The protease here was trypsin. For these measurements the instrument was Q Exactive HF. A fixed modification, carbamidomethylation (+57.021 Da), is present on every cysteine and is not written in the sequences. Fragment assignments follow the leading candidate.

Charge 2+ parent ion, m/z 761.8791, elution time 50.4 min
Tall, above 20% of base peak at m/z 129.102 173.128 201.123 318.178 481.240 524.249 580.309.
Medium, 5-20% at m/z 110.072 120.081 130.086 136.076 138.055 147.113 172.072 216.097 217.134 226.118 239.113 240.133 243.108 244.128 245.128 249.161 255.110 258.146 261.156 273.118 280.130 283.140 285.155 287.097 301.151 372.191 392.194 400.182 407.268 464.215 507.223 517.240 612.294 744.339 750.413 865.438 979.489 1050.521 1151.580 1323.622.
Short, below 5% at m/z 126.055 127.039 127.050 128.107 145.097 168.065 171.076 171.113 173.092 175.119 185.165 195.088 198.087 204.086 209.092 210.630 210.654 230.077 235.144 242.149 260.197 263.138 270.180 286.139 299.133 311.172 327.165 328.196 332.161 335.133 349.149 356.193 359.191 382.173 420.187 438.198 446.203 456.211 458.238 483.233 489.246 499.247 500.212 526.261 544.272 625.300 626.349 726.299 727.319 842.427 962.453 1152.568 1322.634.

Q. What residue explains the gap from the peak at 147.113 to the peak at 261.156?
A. It works out to 114.043, which fits asparagine (N) (residue mass 114.043).

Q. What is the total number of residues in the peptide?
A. Number of residues: 15.

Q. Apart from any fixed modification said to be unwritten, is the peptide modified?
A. No, there is none to report.

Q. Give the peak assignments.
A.
147.11: y1
261.16: y2
318.18: y3
481.24: y4
580.31: y5
750.41: y7
865.44: y8
979.49: y9
1050.52: y10
1322.63: y13
201.12: b2
258.15: b3
372.19: b4
544.27: b6
129.10: y1-H2O
130.09: y1-NH3
244.13: y2-NH3
301.15: y3-NH3
464.22: y4-NH3
962.45: y9-NH3
240.13: b3-H2O
456.21: b5-NH3
526.26: b6-H2O
173.13: a2
145.10: int(TA-CO)
171.11: int(LG)
172.07: int(GN)
173.09: int(TA)
198.09: int(NT-H2O)
216.10: int(NT)
230.08: int(ND)
235.14: int(VY-CO)
255.11: int(GNT-H2O)
263.14: int(VY)
270.18: int(GIV)
273.12: int(GNT)
285.16: int(LGN)
286.14: int(DGI)
287.10: int(NDG)
335.13: int(YGN)
400.18: int(NDGI)
136.08: imm Y

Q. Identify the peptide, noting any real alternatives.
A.
#1 SLGNTANDGIVYGNK | confident, 99%